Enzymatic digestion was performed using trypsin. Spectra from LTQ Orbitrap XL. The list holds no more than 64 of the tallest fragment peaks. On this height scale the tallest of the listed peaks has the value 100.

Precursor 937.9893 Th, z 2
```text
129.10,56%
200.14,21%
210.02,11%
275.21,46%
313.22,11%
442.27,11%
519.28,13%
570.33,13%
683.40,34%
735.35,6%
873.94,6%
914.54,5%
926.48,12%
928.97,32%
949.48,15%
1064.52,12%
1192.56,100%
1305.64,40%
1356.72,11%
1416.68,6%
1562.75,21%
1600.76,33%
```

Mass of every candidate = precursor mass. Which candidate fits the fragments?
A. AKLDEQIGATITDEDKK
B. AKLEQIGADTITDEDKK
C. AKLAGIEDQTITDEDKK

B, which is AKLEQIGADTITDEDKK. Matches among the b and y ions: 10 for A, 16 for B and 12 for C.

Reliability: near certain
Peak labels:
- y1-H2O, 129.10
- b2, 200.14
- y2, 275.21
- b3, 313.22
- b4, 442.27
- y4, 519.28
- b5, 570.33
- b6, 683.40
- y6, 735.35
- b9, 926.48
- precursor-H2O^2+, 928.97
- y8, 949.48
- y9, 1064.52
- y11, 1192.56
- y12, 1305.64
- b13, 1356.72
- y13-NH3, 1416.68
- y14, 1562.75
- b15, 1600.76